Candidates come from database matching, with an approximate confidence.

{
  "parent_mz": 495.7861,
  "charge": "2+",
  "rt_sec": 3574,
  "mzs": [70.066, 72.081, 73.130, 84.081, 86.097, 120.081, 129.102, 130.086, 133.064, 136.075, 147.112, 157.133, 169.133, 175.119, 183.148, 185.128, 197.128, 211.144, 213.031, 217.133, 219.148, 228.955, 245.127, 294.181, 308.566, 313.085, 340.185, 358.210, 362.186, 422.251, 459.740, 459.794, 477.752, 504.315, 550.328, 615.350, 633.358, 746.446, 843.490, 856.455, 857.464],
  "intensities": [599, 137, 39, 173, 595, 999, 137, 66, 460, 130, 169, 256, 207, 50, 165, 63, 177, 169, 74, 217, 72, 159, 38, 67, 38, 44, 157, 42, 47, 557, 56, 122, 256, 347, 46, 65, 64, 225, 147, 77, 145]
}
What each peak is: y1 +K = 147.11, y2 +F = 294.18, y4 +PI = 504.32, y5 +E = 633.36, y6 +L = 746.45, y7 +P = 843.49, y7(2+) = 422.25, b2 +FP = 245.13, b3 +L = 358.21, y1-H2O = 129.10, y1-NH3 = 130.09, y5-H2O = 615.35, a2 = 217.13, int. PL-CO = 183.15, int. PL = 211.14, int. PLE = 340.19, P immonium = 70.07, K-NH3 immonium = 84.08, L/I immonium = 86.10, F immonium = 120.08
ID: FPLEPIFK [very high]
Modifications: none
Calculated monoisotopic mass: 989.5586 Da
Cleavages seen: 6 of 7
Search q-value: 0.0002
From protein: Helicase SEN1 (SEN1, Q00416)
Protein's organism: Saccharomyces cerevisiae

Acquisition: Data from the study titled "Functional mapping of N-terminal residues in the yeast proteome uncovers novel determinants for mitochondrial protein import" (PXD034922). The sample analysed here came from Saccharomyces cerevisiae. The study tests whether N-terminal acetyltransferases NatA, NatB and NatC bind translating ribosomes that make specific sets of proteins, especially mitochondrial precursors for NatC. Protein A-tagged catalytic subunits (Ard1p, Nat3p, Mak3p) were immunoprecipitated by selective translating ribosome affinity purification, with an untagged strain as control. Co-purified proteins were identified by label-free LC-MS/MS in two independent experiments. IgG affinity purification of protein A-tagged NAT subunits with ribosomes; overnight trypsin digestion; nanoLC C18 50 cm column, 98 min gradient; Q Exactive Plus, positive mode, Top20 data-dependent HCD. Proteins were cut into peptides with trypsin. MS/MS fragmentation: HCD.